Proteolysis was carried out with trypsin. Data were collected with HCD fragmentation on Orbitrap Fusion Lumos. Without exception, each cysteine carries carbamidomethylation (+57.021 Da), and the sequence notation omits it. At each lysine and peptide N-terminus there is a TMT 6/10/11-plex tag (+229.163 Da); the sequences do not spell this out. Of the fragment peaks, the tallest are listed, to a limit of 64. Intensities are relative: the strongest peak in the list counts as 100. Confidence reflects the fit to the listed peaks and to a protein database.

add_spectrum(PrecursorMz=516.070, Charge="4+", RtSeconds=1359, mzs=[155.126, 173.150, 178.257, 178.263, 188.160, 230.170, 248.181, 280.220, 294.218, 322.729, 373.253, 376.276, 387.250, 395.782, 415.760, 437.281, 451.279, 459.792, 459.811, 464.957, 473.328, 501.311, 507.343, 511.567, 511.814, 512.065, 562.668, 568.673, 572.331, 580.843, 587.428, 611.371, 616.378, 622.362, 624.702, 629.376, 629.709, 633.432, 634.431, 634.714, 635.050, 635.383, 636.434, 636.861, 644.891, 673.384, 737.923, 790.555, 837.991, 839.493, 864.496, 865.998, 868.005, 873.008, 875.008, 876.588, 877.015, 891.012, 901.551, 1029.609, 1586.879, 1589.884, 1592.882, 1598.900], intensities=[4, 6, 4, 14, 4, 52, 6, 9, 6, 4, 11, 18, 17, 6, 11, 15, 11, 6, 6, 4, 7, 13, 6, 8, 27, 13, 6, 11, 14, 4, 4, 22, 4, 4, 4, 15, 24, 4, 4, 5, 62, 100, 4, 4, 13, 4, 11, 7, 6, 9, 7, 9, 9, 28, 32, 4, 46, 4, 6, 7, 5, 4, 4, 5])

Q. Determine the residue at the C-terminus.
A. K (lysine).

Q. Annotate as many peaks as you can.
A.
y1 +K	376.276
y3 +GK	790.555
y3^2	395.782
y4^2 +Q	459.811
y7^2 +AQN	616.378
y8^2 +G	644.891
y10^2 +GE	737.923
b1 +K	587.428
b1^2	294.218
b2^2 +G	322.729
b3^2 +E	387.250
b4^2 +G	415.760
b5 +A	901.551
b5^2	451.279
b6 +Q	1029.609
b7^2 +N	572.331
b10^3 +QGK	562.668
p-18^4	511.567
p-17^4	511.814
tag ion	230.170
p-17^4 iso1	512.065

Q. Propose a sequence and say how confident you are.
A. KGEGAQNQGKK (firm, 99%)

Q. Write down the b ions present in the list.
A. b1, b2, b3, b4, b5, b6, b7 and b10.

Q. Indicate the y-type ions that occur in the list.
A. y1, y3, y4, y7, y8 and y10.